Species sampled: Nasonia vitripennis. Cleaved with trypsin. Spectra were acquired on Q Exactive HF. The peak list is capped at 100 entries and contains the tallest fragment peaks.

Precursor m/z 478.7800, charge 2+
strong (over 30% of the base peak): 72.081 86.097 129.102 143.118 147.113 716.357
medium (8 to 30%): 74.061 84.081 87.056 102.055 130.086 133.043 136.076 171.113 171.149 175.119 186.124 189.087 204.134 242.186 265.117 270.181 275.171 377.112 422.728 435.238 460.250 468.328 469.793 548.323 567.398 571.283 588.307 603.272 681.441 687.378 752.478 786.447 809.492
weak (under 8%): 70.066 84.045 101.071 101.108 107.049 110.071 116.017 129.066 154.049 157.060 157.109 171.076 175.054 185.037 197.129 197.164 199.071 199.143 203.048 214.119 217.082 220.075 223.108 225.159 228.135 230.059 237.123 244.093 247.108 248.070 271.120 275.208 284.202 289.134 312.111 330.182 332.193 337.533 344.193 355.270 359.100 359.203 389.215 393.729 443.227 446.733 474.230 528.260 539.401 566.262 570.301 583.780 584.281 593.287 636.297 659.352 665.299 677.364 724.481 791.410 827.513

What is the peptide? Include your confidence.
  GIVVQQGGAK (0.98)

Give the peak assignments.
imm V at 72.08, imm Q-NH3 at 84.05, imm K-NH3 at 84.08, imm L/I at 86.10, imm Q at 101.07, imm K at 101.11, y1-H2O at 129.10, y1-NH3 at 130.09, a2 at 143.12, y1 at 147.11, b2 at 171.11, a3 at 242.19, b3 at 270.18, y3 at 275.17, y4 at 332.19, y7^2 at 344.19, y8^2 at 393.73, y5-NH3 at 443.23, y5 at 460.25, y6-NH3 at 571.28, y6 at 588.31, y7 at 687.38, y8 at 786.45
Probably co-isolated: RVLVVNAGK (2+), giving y2 at 204.13, y4 at 389.22, b4 at 468.33, b5 at 567.40, b6 at 681.44, b7 at 752.48